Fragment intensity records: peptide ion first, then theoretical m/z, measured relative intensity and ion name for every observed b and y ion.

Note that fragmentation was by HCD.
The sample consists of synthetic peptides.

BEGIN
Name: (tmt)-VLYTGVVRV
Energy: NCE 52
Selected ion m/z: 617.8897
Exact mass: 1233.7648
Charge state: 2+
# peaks
118.086|0.010 <y1>
274.187|0.210 <y2>
329.239|1.000 <b1>
373.256|0.080 <y3>
442.323|0.920 <b2>
472.324|0.020 <y4>
529.346|0.050 <y5>
605.386|0.370 <b3>
630.393|0.030 <y6>
706.434|0.210 <b4>
763.455|0.390 <b5>
793.457|0.040 <y7>
862.524|0.050 <b6>
906.541|0.040 <y8>
END

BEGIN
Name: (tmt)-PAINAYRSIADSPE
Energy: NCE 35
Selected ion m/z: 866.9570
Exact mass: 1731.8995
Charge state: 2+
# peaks
148.060|0.020 <y1>
245.113|0.250 <y2>
332.145|0.050 <y3>
398.260|0.130 <b2>
508.298|0.060 <b7^2>
511.344|0.080 <b3>
551.814|0.040 <b8^2>
608.356|0.040 <b9^2>
625.387|0.050 <b4>
643.875|0.040 <b10^2>
696.424|0.060 <b5>
701.388|1.000 <b11^2>
744.904|0.130 <b12^2>
793.430|0.040 <b13^2>
859.488|0.040 <b6>
874.427|0.010 <y8>
1037.490|0.010 <y9>
1108.527|0.010 <y10>
1222.570|0.040 <y11>
1335.654|0.020 <y12>
1401.769|0.020 <b11>
1406.691|0.010 <y13>
END

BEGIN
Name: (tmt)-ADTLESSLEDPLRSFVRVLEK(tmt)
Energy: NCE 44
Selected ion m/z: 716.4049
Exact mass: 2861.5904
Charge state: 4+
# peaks
301.207|0.190 <b1>
376.276|0.700 <y1>
416.234|0.670 <b2>
505.318|0.440 <y2>
517.282|0.670 <b3>
524.998|1.000 <y11^3>
560.358|0.040 <y7^2>
603.874|0.190 <y8^2>
618.402|0.350 <y3>
630.366|0.570 <b4>
717.471|0.340 <y4>
759.409|0.500 <b5>
786.993|0.240 <y11^2>
816.462|0.060 <y19^3>
846.441|0.190 <b6>
933.473|0.200 <b7>
945.986|0.050 <b15^2>
1046.557|0.050 <b8>
1052.602|0.080 <y16^2>
1117.123|0.040 <y17^2>
1175.599|0.100 <b9>
1206.741|0.060 <y8>
1290.626|0.280 <b10>
END

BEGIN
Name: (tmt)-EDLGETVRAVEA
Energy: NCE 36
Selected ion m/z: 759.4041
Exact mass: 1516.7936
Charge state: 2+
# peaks
219.098|0.050 <y2>
359.213|0.340 <b1>
474.240|1.000 <b2>
545.304|0.060 <y5>
565.306|0.260 <b8^2>
587.324|0.230 <b3>
600.825|0.090 <b9^2>
644.345|0.180 <b4>
650.359|0.130 <b10^2>
714.880|0.340 <b11^2>
773.388|0.390 <b5>
874.436|0.310 <b6>
931.484|0.130 <y9>
973.504|0.210 <b7>
1044.568|0.570 <y10>
1159.595|0.210 <y11>
END

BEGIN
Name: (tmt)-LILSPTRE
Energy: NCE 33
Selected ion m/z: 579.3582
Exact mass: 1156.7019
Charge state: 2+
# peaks
148.060|0.050 <y1>
304.162|0.050 <y2>
343.254|1.000 <b1>
405.209|0.030 <y3>
456.338|0.540 <b2>
502.262|0.150 <y4>
505.832|0.600 <b7^2>
569.422|0.560 <b3>
589.294|0.320 <y5>
656.454|0.760 <b4>
702.378|0.410 <y6>
815.462|0.510 <y7>
854.555|0.160 <b6>
END

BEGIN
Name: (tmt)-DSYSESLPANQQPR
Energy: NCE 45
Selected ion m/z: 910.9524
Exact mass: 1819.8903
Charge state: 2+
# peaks
175.119|0.290 <y1>
272.172|0.470 <y2>
345.197|1.000 <b1>
400.230|0.090 <y3>
432.229|0.660 <b2>
528.289|0.100 <y4>
595.292|0.400 <b3>
642.332|0.050 <y5>
682.325|0.330 <b4>
810.422|0.310 <y7>
811.367|0.650 <b5>
898.399|0.680 <b6>
923.506|0.060 <y8>
1010.538|0.150 <y9>
1011.483|0.160 <b7>
1476.708|0.090 <y13>
END

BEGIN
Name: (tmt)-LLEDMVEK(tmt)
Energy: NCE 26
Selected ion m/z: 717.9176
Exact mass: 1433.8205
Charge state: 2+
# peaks
343.254|0.600 <b1>
376.276|0.467 <y1>
456.338|0.400 <b2>
505.318|0.267 <y2>
585.381|0.400 <b3>
604.387|0.200 <y3>
700.408|1.000 <b4>
735.427|1.000 <y4>
831.448|0.267 <b5>
850.454|0.467 <y5>
930.517|0.267 <b6>
979.497|0.400 <y6>
1059.559|0.400 <b7>
1092.581|0.600 <y7>
END

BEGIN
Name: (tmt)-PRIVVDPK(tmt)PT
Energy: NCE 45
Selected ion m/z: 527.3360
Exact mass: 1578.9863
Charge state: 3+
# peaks
217.118|0.640 <y2>
242.166|0.520 <b2^2>
298.708|0.100 <b3^2>
348.242|0.220 <b4^2>
397.776|0.130 <b5^2>
455.290|1.000 <b6^2>
483.324|0.140 <b2>
503.816|0.040 <b7^2>
574.376|0.080 <y3>
596.408|0.050 <b3>
671.429|0.380 <y4>
682.445|0.040 <b8^2>
695.477|0.130 <b4>
786.456|0.020 <y5>
794.545|0.080 <b5>
909.572|0.750 <b6>
1006.625|0.040 <b7>
END

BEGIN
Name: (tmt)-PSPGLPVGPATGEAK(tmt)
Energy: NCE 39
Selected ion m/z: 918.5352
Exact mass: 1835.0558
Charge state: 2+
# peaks
327.223|0.040 <b1>
376.276|0.630 <y1>
414.255|1.000 <b2>
447.313|0.630 <y2>
451.761|0.020 <y7^2>
480.272|0.030 <y8^2>
511.308|0.020 <b3>
568.329|0.830 <b4>
576.355|0.120 <y3>
578.332|0.070 <y10^2>
633.377|0.330 <y4>
681.413|0.920 <b5>
711.911|0.020 <y13^2>
734.425|0.290 <y5>
778.466|0.100 <b6>
805.462|0.080 <y6>
877.534|0.220 <b7>
902.514|0.360 <y7>
934.556|0.160 <b8>
959.536|0.620 <y8>
1058.604|0.100 <y9>
1102.646|0.030 <b10>
1155.657|0.710 <y10>
1268.741|0.040 <y11>
1389.758|0.020 <b13>
1422.815|0.090 <y13>
1460.795|0.020 <b14>
END

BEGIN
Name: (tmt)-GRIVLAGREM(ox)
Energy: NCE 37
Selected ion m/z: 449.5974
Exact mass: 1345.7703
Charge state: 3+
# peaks
166.053|0.275 <y1>
222.150|1.000 <b2^2>
278.692|0.125 <b3^2>
287.192|0.100 <b1>
295.096|0.025 <y2>
328.226|0.225 <b4^2>
384.768|0.350 <b5^2>
420.287|0.450 <b6^2>
443.293|0.075 <b2>
448.798|0.900 <b7^2>
508.218|0.225 <y4>
526.848|0.025 <b8^2>
579.255|0.575 <y5>
591.369|0.125 <b9^2>
655.445|0.075 <b4>
692.340|0.375 <y6>
768.529|0.050 <b5>
791.408|0.075 <y7>
839.566|0.050 <b6>
896.588|0.150 <b7>
904.492|0.025 <y8>
END

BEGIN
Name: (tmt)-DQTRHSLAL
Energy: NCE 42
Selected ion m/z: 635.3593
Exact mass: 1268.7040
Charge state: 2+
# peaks
132.102|0.127 <y1>
203.139|0.211 <y2>
345.197|1.000 <b1>
365.706|0.465 <b4^2>
434.235|0.099 <b5^2>
473.256|0.394 <b2>
477.751|0.591 <b6^2>
534.293|0.437 <b7^2>
540.314|0.211 <y5>
569.812|0.282 <b8^2>
574.303|0.338 <b3>
696.415|0.085 <y6>
730.405|0.197 <b4>
797.463|0.070 <y7>
925.521|0.676 <y8>
END

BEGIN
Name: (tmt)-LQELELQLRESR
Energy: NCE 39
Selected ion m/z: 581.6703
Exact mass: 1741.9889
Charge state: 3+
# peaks
175.119|0.267 <y1>
262.151|1.000 <y2>
330.693|0.044 <y5^2>
343.254|0.244 <b1>
391.194|0.133 <y3>
394.722|0.044 <y6^2>
451.264|0.689 <y7^2>
471.313|0.267 <b2>
515.786|0.022 <y8^2>
572.328|0.333 <y9^2>
600.355|0.844 <b3>
636.849|0.067 <y10^2>
660.379|0.022 <y5>
676.909|0.156 <b9^2>
700.878|0.200 <y11^2>
713.440|0.267 <b4>
741.430|0.267 <b10^2>
784.946|0.133 <b11^2>
788.437|0.022 <y6>
842.482|0.489 <b5>
955.566|0.067 <b6>
1083.625|0.022 <b7>
END

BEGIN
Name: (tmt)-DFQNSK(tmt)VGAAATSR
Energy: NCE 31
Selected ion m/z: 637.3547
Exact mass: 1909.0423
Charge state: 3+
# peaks
175.119|0.800 <y1>
345.197|0.800 <b1>
588.849|0.200 <y10^2>
589.832|1.000 <b6^2>
620.324|0.200 <b3>
633.331|0.600 <y7>
639.366|0.800 <b7^2>
645.870|0.200 <y11^2>
667.877|0.400 <b8^2>
703.396|0.600 <b9^2>
709.899|0.200 <y12^2>
732.400|0.400 <y8>
738.914|0.600 <b10^2>
774.433|0.800 <b11^2>
783.433|1.000 <y13^2>
824.957|0.400 <b12^2>
868.473|0.800 <b13^2>
END

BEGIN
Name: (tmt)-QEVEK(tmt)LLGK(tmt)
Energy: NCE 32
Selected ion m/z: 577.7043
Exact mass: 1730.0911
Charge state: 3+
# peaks
330.236|0.100 <y4^2>
358.229|0.390 <b1>
376.276|0.550 <y1>
433.297|0.830 <y2>
487.271|0.370 <b2>
508.865|0.670 <y5^2>
536.824|0.480 <b5^2>
546.381|0.560 <y3>
573.387|0.330 <y6^2>
586.340|0.160 <b3>
593.366|0.870 <b6^2>
622.921|0.740 <y7^2>
649.908|0.800 <b7^2>
659.465|0.450 <y4>
678.419|0.330 <b8^2>
687.442|1.000 <y8^2>
715.382|0.400 <b4>
END